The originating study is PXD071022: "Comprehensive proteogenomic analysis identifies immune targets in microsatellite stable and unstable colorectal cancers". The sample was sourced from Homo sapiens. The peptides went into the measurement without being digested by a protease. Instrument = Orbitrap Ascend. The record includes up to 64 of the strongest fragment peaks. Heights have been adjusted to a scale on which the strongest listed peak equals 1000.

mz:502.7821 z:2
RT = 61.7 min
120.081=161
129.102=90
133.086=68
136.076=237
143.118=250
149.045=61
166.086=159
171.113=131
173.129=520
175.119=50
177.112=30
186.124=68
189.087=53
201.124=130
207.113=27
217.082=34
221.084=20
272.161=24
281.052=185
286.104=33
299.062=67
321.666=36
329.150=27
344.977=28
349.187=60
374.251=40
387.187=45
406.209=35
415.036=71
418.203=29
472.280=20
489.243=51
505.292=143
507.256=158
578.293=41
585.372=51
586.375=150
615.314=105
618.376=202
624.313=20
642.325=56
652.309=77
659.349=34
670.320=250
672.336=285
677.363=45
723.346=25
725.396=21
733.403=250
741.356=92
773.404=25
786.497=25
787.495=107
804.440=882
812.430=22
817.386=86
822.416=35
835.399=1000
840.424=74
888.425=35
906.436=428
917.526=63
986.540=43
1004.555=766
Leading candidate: SLADIMAKR
Estimated probability: 99%
Explained intensity: 37% | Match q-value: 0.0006 | Taxon: Homo sapiens | Observed mass: 1003.550 Da | Residues the ladder does not order: A7-K8
Peak assignments: 173.129 = a2, 175.119 = y1, 201.124 = b2, 272.161 = b3, 374.251 = y3, 387.187 = b4, 505.292 = y4, 618.376 = y5, 733.403 = y6, 804.440 = y7, 812.430 = b8-H2O, 917.526 = y8, 1004.555 = p
Further peaks fit a co-eluting peptide: VAYGKGTYF (2+, m/z 503.26): 166.086 = y1, 171.113 = b2, 329.150 = y2, 615.314 = y5, 672.336 = y6, 677.363 = b7, 835.399 = y7, 840.424 = b8, 906.436 = y8